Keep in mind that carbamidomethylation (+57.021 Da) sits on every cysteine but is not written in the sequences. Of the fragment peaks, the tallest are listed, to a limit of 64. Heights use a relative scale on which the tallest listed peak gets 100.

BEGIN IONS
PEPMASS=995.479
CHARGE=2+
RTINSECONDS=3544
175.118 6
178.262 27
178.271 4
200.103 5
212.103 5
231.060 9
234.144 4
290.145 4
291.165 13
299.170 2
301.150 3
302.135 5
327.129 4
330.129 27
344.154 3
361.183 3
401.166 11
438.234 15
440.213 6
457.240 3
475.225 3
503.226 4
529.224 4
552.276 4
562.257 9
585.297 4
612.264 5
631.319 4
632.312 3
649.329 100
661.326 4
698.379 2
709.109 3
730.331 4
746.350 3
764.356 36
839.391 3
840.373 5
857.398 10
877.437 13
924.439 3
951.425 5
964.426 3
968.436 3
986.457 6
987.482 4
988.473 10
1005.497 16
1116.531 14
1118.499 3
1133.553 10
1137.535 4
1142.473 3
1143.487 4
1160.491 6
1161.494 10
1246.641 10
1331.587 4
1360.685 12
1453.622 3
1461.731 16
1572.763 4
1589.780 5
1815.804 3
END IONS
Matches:
1. DDVAQTNLQQIDPNFGSK (prob. 0.99)
Modified residues: none
Elemental formula: C84H132N24O32
Calculated monoisotopic mass: 1988.9439 Da
Explained intensity: 76%
Backbone bonds with an ion: 15 of 17
Measured neutral mass: 1988.943 Da
Annotated peaks: y2+ +SK at 234.144, y3+ +G at 291.165, y4+ +F at 438.234, y5+ +N at 552.276, y6+ +P at 649.329, y7+ +D at 764.356, y8+ +I at 877.437, y9+ +Q at 1005.497, y10+ +Q at 1133.553, y11+ +L at 1246.641, y12+ +N at 1360.685, y13+ +T at 1461.731, y14+ +Q at 1589.780, b2+ +DD at 231.060, b3+ +V at 330.129, b4+ +A at 401.166, b5+ +Q at 529.224, b8+ +TNL at 857.398, y6-H2O+ at 631.319, y7-H2O+ at 746.350, y9-H2O+ at 987.482, y9-NH3+ at 988.473, y10-NH3+ at 1116.531, y14-NH3+ at 1572.763, b6-H2O+ at 612.264, b8-H2O+ at 839.391, b8-NH3+ at 840.373, b9-NH3+ at 968.436, a3+ at 302.135, internal-AQ at 200.103, internal-PN at 212.103, internal-VAQ at 299.170, internal-AQT at 301.150, internal-DPN at 327.129, internal-QTN at 344.154, internal-IDPN at 440.213, internal-QTNL at 457.240, internal-PNFGS at 503.226

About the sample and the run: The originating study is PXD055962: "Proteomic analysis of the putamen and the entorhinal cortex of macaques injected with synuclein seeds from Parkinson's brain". Experimental condition: organism: Papio (baboon). Proteins were subjected to digestion with trypsin. Setup: Orbitrap Fusion Lumos, HCD.